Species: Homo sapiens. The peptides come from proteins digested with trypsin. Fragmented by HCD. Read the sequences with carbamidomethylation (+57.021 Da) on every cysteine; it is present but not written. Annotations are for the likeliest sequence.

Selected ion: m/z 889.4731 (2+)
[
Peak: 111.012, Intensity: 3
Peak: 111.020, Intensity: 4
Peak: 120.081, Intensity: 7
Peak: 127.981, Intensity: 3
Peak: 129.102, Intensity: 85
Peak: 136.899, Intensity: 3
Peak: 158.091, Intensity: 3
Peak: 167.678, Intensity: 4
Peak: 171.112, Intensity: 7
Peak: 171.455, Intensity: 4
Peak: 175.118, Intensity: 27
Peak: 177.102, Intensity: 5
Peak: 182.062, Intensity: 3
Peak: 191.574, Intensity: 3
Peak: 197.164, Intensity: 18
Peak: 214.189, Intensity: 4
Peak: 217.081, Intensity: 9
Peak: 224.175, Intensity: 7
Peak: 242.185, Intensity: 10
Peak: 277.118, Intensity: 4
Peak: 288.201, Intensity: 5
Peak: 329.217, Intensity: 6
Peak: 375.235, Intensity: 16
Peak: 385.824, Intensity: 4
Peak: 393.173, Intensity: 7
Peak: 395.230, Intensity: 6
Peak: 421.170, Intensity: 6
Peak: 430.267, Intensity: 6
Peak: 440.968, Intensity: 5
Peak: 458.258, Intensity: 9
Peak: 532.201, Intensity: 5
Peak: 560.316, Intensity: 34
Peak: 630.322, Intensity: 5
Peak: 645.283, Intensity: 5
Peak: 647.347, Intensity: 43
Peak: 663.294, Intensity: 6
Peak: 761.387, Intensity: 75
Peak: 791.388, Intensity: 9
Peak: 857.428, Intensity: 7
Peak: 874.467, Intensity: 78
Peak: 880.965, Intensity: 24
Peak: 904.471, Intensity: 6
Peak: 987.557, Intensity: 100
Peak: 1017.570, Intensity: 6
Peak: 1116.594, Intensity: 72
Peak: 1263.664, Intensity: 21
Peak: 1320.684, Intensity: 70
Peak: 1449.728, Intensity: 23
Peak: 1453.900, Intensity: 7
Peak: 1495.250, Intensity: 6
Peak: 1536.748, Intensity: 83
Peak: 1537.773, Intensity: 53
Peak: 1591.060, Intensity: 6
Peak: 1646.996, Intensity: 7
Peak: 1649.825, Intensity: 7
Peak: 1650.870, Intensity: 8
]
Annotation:
120.081 → imm F
158.091 → y1-NH3
175.118 → y1
214.189 → a2
217.081 → internal-SE
224.175 → b2-H2O
242.185 → b2
277.118 → internal-FE
288.201 → y2
329.217 → b3
375.235 → y3
421.170 → internal-SEGF
430.267 → a4
458.258 → b4
560.316 → y5
630.322 → y6-NH3
647.347 → y6
761.387 → y7
791.388 → b7
874.467 → y8
880.965 → precursor-NH3^2
904.471 → b8
987.557 → y9
1017.570 → b9
1116.594 → y10
1263.664 → y11
1320.684 → y12
1449.728 → y13
1536.748 → y14
1649.825 → y15
Ranking:
  KISEGFELLNSGQSIR | confident
Backbone bonds with an ion: 14 of 15
Residues the ladder does not order: G12-Q13